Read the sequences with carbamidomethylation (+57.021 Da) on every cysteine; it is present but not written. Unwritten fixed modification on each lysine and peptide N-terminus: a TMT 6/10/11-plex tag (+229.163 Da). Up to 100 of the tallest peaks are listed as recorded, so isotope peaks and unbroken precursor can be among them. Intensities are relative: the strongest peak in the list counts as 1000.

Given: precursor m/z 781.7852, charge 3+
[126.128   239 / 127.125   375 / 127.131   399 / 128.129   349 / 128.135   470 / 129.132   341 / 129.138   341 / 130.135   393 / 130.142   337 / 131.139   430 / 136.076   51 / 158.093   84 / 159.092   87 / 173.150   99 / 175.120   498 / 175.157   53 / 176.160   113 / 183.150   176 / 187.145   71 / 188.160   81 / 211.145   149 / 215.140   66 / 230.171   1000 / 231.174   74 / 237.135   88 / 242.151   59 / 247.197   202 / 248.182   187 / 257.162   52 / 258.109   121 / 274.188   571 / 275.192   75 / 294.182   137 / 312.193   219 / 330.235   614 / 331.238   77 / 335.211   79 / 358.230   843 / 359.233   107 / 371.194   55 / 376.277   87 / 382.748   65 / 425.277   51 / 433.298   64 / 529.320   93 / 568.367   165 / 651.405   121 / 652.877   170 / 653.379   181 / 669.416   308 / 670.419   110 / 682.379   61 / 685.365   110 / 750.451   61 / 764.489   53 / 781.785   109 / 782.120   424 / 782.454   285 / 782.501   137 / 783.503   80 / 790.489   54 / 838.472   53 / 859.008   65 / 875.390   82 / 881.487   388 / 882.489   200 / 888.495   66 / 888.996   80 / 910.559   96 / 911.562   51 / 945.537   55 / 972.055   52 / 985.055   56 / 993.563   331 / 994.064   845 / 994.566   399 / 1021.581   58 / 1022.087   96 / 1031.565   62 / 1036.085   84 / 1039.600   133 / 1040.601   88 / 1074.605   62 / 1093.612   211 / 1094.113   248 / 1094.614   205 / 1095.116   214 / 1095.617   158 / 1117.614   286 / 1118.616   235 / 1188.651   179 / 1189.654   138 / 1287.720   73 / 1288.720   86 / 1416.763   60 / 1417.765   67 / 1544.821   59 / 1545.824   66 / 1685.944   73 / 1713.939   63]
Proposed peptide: QPLTIQEVAPRPVGPQEVR
Match confidence: 0.99
Lower-ranked matches: none
Mods: only the fixed ones | Elemental formula: C101[13C]4H176N29[15N]O30 | Theoretical neutral mass: 2342.3273 Da | Error: +2.8 ppm | Share of listed intensity explained: 70% | Backbone bonds with an ion: 9 of 18 | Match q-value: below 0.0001 | Protein's organism: Mus musculus
Identified fragments: y1 at 175.120, y2 at 274.188, y6 at 685.365, y8 at 881.487, y12²⁺ at 652.877, y16²⁺ at 888.495, y18²⁺ at 993.563, b1 at 358.230, b3 at 568.367, b4 at 669.416, b6 at 910.559, b7 at 1039.600, y1-NH3 at 158.093, y2-NH3 at 257.162, y10-NH3 at 1117.614, y11-NH3 at 1188.651, y12-NH3 at 1287.720, y13-NH3 at 1416.763, y14-NH3 at 1544.821, y18-NH3²⁺ at 985.055, b4-H2O at 651.405, b5-H2O at 764.489, a1 at 330.235, precursor³⁺ at 781.785, int PL-CO at 183.150, int LT-CO at 187.145, int PL at 211.145, int LT at 215.140, int IQ at 242.151, int QE at 258.109, int PLT-H2O at 294.182, int PLT at 312.193, int IQE at 371.194, int PLTI at 425.277, int PLTIQE at 682.379, whole tag at 230.171, tag reporter at 126.128, tag reporter at 127.125, tag reporter at 127.131, tag reporter at 128.129, tag reporter at 128.135, tag reporter at 129.132, tag reporter at 129.138, tag reporter at 130.135, tag reporter at 130.142, tag reporter at 131.139, whole tag 13C at 231.174, y2 13C at 275.192, a1 13C at 331.238, b1 13C at 359.233, y12²⁺ 13C at 653.379, b4 13C at 670.419, y8 13C at 882.489, y16²⁺ 13C at 888.996, b6 13C at 911.562, b7 13C at 1040.601, y10-NH3 13C at 1118.616, y11-NH3 13C at 1189.654, y12-NH3 13C at 1288.720, y13-NH3 13C at 1417.765, y14-NH3 13C at 1545.824

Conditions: The analysed material came from Mus musculus. Conditions of this sample: material: spinal cord, Triton X-100 insoluble fraction; extract: 0.5% Triton X-100 insoluble fraction. The sample was digested using trypsin. Instrument | Orbitrap Fusion Lumos.